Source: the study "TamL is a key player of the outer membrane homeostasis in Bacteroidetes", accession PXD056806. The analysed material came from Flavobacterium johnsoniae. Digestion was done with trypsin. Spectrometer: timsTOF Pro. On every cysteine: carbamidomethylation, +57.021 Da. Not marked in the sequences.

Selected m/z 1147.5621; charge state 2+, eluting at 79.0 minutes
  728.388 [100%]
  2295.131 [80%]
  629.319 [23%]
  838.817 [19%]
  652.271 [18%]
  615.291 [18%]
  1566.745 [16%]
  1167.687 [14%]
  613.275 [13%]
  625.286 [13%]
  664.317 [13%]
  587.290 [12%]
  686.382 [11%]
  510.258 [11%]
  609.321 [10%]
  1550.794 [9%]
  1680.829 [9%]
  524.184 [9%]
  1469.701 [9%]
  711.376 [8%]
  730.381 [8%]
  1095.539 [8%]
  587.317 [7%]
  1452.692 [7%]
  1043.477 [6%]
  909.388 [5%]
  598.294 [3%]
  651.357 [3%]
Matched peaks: 1469.701 y13, 1566.745 y14, 615.291 b6, 728.388 b7, 1452.692 y13-NH3
Possible peptides: {"EVTDGLLPPPAYFSMNVAMNK": 0.60}
Observed mass: 2293.110 Da